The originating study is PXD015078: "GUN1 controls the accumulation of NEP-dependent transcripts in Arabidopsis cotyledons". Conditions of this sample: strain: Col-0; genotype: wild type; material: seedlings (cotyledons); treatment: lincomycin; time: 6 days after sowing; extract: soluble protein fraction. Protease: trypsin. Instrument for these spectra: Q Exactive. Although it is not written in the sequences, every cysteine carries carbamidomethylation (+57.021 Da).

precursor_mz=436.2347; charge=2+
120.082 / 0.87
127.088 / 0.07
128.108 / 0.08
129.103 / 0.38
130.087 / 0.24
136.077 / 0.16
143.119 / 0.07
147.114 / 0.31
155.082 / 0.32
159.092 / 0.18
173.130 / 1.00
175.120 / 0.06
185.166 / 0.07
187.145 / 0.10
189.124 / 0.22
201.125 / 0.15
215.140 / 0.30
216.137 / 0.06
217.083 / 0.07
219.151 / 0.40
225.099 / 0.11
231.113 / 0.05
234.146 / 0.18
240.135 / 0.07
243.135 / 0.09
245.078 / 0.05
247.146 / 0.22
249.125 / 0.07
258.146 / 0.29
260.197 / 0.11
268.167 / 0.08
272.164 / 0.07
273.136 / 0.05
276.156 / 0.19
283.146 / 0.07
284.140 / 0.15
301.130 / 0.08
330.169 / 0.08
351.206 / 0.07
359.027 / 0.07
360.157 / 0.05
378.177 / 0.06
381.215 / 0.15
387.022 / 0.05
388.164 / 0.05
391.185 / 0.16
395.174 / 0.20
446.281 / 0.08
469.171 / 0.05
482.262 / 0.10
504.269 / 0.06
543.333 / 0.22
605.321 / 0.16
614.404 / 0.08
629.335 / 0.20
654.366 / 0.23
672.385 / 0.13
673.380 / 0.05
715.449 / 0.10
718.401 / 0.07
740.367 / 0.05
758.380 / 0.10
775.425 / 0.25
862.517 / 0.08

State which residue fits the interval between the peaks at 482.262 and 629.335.
The gap is 147.073, which matches phenylalanine (F), residue mass 147.068.

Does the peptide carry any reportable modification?
Negative.

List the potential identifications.
IEFTFSK - firm, 99%

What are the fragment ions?
120.082 = F immonium, 129.103 = y1-H2O, 130.087 = y1-NH3, 147.114 = y1, 215.140 = a2, 216.137 = y2-H2O, 234.146 = y2, 243.135 = b2, 381.215 = y3, 482.262 = y4, 629.335 = y5, 740.367 = y6-H2O, 758.380 = y6